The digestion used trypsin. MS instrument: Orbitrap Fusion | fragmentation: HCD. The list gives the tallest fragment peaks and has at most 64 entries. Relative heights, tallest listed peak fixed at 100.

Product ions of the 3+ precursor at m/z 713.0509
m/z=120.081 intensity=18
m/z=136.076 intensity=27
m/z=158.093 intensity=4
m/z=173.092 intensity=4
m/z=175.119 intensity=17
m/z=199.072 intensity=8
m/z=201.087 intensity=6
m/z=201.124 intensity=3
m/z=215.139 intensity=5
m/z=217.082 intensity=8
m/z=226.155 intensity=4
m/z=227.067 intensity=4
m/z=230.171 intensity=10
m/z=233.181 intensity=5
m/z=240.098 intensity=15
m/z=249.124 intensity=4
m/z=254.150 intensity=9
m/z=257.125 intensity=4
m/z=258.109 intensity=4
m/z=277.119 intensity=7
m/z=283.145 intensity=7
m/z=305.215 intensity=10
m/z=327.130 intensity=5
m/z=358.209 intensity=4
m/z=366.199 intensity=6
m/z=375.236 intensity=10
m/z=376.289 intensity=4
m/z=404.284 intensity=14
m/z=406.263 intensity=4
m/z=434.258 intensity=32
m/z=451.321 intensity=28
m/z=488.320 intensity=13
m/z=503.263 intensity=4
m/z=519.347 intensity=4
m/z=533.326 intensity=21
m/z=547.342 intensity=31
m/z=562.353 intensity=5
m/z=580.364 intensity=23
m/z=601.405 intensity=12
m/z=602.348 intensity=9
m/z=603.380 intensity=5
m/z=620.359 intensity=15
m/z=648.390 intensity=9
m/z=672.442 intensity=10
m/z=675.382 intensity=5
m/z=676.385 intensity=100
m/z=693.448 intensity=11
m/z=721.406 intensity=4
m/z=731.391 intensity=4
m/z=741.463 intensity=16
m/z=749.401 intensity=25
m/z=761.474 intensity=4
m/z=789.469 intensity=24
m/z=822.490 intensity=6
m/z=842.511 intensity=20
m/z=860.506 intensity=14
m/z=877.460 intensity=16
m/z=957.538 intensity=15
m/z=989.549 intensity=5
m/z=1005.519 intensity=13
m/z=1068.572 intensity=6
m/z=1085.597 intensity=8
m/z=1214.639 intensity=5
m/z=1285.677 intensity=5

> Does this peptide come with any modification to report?
Yes. To be listed: a TMTpro tag on the N-terminus and a TMTpro tag on K12.

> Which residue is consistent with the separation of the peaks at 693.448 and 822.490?
Observed difference: 129.042. Matching residue: glutamate (E). Residue mass: 129.043.

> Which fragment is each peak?
451.321: y1; 580.364: y2; 693.448: y3; 822.490: y4; 404.284: b1; 533.326: b2; 620.359: b3; 749.401: b4; 877.460: b5; 1005.519: b6; 562.353: y2-H2O; 602.348: b3-H2O; 731.391: b4-H2O; 376.289: a1; 721.406: a4; 120.081: F immonium; 136.076: Y immonium; 305.215: cleaved tag

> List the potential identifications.
[TMTpro]-VESEQQYFEIEK[TMTpro]
Reliability: 0.99

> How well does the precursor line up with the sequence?
From the calculated m/z, 713.0485, an error of +3.4 ppm follows.

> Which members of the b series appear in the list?
b1, b2, b3, b4, b5 and b6.